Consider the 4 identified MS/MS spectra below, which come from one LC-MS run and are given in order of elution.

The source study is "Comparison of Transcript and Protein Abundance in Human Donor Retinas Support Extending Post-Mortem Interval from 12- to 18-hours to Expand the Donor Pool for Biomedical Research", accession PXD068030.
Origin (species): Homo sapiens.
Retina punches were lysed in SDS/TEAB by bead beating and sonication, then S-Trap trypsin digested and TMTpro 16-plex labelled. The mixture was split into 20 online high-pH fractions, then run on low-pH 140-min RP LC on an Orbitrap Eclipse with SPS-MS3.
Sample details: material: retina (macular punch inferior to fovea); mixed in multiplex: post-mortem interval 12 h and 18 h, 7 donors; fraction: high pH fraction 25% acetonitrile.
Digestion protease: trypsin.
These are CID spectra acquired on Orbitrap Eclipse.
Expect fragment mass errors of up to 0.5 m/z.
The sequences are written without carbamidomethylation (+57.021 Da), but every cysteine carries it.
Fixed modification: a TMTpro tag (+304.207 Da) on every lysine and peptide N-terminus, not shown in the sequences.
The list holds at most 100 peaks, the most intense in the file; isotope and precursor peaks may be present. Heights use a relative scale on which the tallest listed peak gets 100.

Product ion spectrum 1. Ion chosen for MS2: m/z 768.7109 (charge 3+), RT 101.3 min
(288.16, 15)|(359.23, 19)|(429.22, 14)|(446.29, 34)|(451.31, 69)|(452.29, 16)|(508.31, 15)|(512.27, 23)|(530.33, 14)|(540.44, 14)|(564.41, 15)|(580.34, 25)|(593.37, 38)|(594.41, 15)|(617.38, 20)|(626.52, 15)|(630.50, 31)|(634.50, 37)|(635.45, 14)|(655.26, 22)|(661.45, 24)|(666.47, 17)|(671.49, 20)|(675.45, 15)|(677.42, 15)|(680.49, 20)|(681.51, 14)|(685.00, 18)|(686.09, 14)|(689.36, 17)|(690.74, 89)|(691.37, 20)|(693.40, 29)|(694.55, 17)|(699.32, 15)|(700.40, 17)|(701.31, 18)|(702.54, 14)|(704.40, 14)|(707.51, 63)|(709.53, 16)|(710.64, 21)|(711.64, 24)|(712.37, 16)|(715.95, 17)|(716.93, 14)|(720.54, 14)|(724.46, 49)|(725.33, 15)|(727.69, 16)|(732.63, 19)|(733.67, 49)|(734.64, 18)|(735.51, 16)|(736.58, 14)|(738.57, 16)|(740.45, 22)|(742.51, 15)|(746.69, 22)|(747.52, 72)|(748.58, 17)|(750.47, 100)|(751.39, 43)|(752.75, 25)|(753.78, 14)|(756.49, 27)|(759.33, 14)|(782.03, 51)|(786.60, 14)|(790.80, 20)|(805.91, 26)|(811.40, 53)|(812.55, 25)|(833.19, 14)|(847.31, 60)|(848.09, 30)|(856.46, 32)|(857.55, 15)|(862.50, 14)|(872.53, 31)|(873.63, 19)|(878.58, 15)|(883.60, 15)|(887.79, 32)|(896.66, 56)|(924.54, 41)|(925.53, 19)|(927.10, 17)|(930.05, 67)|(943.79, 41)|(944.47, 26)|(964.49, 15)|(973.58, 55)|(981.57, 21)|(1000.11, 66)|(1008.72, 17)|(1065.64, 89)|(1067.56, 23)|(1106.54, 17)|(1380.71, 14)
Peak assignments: 288.16: y2 | 359.23: y3 | 446.29: y4 | 593.37: y5 | 724.46: y6 | 811.40: y7 | 924.54: y8 | 580.34: b2 | 693.40: b3 | 634.50: b8²⁺ | 1380.71: b9 | 690.74: b9²⁺ | 747.52: b10²⁺ | 790.80: b11²⁺ | 856.46: b12²⁺ | 930.05: b13²⁺ | 973.58: b14²⁺ | 1065.64: b16²⁺ | 738.57: b10-H2O²⁺ | 782.03: b11-H2O²⁺ | 1000.11: b15-H2O²⁺ | 594.41: y5 13C | 694.55: b3 13C | 725.33: y6 13C | 812.55: y7 13C | 925.53: y8 13C
Candidates:
  CDLSNEEDILSMFSAIR (0.90)
Explained intensity: 37% | Cleavages seen: 11 of 16 | Precursor neutral mass: 2303.111 Da

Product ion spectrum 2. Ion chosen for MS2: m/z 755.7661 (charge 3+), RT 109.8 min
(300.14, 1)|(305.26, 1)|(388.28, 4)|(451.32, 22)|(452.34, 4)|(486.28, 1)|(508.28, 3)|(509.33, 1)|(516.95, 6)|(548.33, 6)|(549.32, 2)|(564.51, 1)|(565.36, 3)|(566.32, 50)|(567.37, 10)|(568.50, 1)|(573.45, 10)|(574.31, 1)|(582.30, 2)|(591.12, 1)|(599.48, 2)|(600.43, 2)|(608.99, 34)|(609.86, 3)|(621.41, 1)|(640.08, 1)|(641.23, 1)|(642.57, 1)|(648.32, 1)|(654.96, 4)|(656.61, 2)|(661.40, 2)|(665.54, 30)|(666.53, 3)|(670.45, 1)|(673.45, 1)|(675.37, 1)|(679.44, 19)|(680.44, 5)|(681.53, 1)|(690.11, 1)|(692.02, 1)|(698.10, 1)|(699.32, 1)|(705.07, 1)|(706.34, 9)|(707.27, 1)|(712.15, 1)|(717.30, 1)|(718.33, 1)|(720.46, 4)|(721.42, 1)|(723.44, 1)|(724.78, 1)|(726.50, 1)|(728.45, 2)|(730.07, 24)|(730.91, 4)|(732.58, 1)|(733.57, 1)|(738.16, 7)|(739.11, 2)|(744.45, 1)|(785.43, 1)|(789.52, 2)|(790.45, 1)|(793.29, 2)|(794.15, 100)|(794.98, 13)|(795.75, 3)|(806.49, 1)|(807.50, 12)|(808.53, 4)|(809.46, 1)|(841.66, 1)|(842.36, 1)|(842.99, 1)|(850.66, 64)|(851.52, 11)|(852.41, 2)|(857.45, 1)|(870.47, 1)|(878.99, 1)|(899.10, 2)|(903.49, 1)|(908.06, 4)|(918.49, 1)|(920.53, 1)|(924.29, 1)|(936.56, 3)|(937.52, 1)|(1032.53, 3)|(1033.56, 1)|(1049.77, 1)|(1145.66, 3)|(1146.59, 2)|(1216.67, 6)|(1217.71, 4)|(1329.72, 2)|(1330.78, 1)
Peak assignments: 451.32: y1 | 566.32: y2 | 679.44: y3 | 807.50: y5 | 936.56: y6 | 1032.53: b6 | 1145.66: b7 | 573.45: b7²⁺ | 1216.67: b8 | 608.99: b8²⁺ | 665.54: b9²⁺ | 730.07: b10²⁺ | 794.15: b12²⁺ | 850.66: b13²⁺ | 548.33: y2-H2O | 661.40: y3-H2O | 789.52: y5-H2O | 452.34: y1 13C | 549.32: y2-H2O 13C | 567.37: y2 13C | 680.44: y3 13C | 808.53: y5 13C | 937.52: y6 13C | 1033.56: b6 13C | 1146.59: b7 13C | 1217.71: b8 13C
Candidates:
  ELQDLELALEGALDK (0.99)
Explained intensity: 73% | Cleavages seen: 8 of 14 | Precursor neutral mass: 2264.276 Da

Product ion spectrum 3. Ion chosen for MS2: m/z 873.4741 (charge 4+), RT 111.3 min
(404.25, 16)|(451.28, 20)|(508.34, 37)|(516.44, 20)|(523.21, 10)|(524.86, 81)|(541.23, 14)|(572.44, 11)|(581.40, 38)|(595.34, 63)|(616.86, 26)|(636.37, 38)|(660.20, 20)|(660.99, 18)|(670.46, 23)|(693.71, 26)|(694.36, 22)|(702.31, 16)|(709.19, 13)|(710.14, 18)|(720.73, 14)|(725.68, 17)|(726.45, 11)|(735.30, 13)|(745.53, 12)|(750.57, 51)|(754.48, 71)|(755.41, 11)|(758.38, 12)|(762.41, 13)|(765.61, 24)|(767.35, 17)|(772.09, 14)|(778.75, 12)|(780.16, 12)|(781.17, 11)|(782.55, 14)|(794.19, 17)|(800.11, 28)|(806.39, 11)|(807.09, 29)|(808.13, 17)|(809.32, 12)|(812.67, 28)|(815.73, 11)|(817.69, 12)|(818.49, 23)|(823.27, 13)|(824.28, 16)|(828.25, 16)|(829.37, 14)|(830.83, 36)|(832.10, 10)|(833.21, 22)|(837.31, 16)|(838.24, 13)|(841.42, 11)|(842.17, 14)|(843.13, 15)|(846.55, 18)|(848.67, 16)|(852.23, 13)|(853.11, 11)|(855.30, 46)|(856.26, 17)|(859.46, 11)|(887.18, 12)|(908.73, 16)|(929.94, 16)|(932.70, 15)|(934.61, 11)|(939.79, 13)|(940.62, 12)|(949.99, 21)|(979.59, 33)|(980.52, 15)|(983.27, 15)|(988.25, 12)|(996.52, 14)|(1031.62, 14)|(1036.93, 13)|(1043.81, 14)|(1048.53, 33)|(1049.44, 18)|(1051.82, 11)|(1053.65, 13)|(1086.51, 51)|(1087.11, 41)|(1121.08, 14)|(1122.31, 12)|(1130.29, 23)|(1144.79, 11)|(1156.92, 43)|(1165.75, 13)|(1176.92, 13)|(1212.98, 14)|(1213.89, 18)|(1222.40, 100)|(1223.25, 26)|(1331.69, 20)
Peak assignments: 451.28: y1 | 508.34: y2 | 636.37: y3 | 735.30: y4 | 1048.53: y7 | 524.86: y7²⁺ | 581.40: y8²⁺ | 996.52: y16²⁺ | 750.57: b11²⁺ | 979.59: b15²⁺ | 1086.51: b17²⁺ | 1130.29: b18²⁺ | 1222.40: b20²⁺ | 1156.92: b19-H2O²⁺ | 1049.44: y7 13C
Candidates:
  QENANAVLLELLEDTDVSAIPSEVQGK (0.99)
Explained intensity: 28% | Cleavages seen: 10 of 26 | Precursor neutral mass: 3489.867 Da

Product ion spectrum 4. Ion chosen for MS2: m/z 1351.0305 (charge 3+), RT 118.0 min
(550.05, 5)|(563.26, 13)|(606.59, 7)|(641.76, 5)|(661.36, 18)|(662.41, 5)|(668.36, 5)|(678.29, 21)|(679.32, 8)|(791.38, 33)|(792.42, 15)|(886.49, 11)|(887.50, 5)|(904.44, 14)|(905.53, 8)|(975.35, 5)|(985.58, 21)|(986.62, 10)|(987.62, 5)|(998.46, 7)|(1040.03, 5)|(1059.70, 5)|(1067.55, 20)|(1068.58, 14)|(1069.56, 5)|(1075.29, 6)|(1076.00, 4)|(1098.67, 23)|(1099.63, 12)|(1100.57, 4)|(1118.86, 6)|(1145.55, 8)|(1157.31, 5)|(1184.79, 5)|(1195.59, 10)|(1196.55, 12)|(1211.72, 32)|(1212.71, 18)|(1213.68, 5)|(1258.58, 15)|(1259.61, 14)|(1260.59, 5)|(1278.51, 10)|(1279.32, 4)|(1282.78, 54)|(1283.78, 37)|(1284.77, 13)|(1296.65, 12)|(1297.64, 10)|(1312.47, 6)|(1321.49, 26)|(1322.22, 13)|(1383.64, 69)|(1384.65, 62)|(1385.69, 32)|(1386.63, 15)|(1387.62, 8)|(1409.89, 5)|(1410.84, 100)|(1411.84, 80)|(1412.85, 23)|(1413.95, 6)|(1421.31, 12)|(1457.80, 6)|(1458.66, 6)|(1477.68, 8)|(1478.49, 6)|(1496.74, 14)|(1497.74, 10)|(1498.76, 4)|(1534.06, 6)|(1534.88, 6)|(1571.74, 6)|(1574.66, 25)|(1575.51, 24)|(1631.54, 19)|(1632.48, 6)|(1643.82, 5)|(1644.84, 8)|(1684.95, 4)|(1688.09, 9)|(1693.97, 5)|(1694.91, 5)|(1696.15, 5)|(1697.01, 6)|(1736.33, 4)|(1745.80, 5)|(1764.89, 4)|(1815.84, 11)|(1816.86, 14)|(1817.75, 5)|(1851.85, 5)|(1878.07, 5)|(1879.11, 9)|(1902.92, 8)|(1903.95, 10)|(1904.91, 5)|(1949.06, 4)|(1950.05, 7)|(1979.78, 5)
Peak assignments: 563.26: y4 | 678.29: y5 | 791.38: y6 | 904.44: y7 | 1067.55: y8 | 1195.59: y9 | 1296.65: y10 | 1383.64: y11 | 1496.74: y12 | 1643.82: y13 | 1815.84: y15 | 1902.92: y16 | 1321.49: y24²⁺ | 661.36: b3 | 886.49: b6 | 985.58: b7 | 1098.67: b8 | 1211.72: b9 | 1282.78: b10 | 1410.84: b11 | 1693.97: b14 | 1764.89: b15 | 1878.07: b16 | 1949.06: b17 | 1075.29: b19²⁺ | 1118.86: b20²⁺ | 662.41: b3 13C | 679.32: y5 13C | 792.42: y6 13C | 905.53: y7 13C | 986.62: b7 13C | 1068.58: y8 13C | 1099.63: b8 13C | 1212.71: b9 13C | 1283.78: b10 13C | 1297.64: y10 13C | 1384.65: y11 13C | 1411.84: b11 13C | 1497.74: y12 13C | 1694.91: b14 13C | 1903.95: y16 13C
Candidates:
  VQEPGAVLLAQPGEALAEASGDFISTQYILDCVER (0.99)
Explained intensity: 63% | Cleavages seen: 23 of 34 | Precursor neutral mass: 4050.070 Da